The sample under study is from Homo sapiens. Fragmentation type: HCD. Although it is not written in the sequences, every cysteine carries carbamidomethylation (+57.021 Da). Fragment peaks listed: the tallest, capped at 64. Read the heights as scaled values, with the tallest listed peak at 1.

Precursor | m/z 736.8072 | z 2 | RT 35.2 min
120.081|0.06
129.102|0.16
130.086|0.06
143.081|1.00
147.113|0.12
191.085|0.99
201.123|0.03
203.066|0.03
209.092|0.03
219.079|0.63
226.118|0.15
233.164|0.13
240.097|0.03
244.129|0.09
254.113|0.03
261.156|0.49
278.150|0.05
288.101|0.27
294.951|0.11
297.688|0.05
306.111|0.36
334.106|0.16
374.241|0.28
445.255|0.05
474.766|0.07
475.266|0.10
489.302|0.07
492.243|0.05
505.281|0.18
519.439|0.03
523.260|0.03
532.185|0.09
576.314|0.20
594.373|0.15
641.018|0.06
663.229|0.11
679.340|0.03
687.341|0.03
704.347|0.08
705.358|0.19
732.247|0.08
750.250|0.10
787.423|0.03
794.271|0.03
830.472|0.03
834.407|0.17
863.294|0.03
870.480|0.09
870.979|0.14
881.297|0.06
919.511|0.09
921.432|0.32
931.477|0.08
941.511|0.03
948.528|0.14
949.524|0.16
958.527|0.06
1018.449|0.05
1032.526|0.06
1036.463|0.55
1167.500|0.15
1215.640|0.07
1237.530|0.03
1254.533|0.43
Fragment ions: 191.085 is a2; 219.079 is b2; 1036.463 is y9; 261.156 is y2; 1254.533 is y11; 306.111 is b3; 921.432 is y8; 374.241 is y3; 288.101 is b3-H2O; 576.314 is y5; 705.358 is y6; 505.281 is y4; 834.407 is y7; 334.106 is int(SMD); 129.102 is y1-H2O; 1167.500 is y10; 147.113 is y1; 750.250 is b7-H2O; 244.129 is y2-NH3; 130.086 is y1-NH3; 1018.449 is y9-H2O; 687.341 is y6-H2O; 203.066 is int(DS)
Top hit: SMSMDSEEAMINK (99%)
PTMs: none
Mass error: +0.4 ppm
Cleavages seen: 11 of 12
Taxon: Homo sapiens
Observed mass: 1471.600 Da